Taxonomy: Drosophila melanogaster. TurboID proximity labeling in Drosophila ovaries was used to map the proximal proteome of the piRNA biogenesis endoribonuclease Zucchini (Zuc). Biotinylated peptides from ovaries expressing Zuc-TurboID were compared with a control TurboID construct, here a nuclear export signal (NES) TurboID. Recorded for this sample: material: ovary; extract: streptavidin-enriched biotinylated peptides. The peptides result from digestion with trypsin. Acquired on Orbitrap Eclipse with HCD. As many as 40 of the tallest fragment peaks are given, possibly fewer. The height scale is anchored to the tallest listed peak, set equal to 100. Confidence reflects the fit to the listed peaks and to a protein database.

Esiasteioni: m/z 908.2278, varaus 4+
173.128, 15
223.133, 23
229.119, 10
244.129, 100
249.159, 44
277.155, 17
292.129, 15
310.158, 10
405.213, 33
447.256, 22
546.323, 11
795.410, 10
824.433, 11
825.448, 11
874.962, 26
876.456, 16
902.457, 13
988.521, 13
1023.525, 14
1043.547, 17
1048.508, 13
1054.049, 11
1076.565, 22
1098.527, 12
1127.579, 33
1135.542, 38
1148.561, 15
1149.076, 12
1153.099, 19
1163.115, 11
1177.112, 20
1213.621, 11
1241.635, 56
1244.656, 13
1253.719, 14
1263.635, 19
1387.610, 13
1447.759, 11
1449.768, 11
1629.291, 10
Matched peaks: 447.256 is y4 | 546.323 is y5 | 876.456 is y8 | 1048.508 is y10 | 1135.542 is y11 | 1263.635 is y12 | 1447.759 is y14 | 824.433 is y16²⁺ | 874.962 is y17²⁺ | 988.521 is y19²⁺ | 1244.656 is y24²⁺ | 277.155 is b2 | 405.213 is b3 | 1213.621 is b10 | 1127.579 is b20²⁺ | 249.159 is a2 | 229.119 is int. VE | 292.129 is int. YQ
Assignment: LYQVEYAFKAIAQENITTVALKSGDC(cam)AVVATQK, 0.90
Modified residues: carbamidomethylation on C26
Molecular formula: C162H261N41O51S
Monoisotopic mass: 3628.8811 Da
Error: +0.3 ppm
Bonds covered: 15 of 32
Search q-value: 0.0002
From protein: Proteasome subunit alpha type-6 (Prosalpha1, Q9XZJ4)
Residues: 22-54
Neutral mass: 3628.882 Da
Residues whose order the peaks leave open: L1-Y2, V4-K9, I11-E14, N15-I16, T18-V19, G24-D25, C26-V28, A30-K33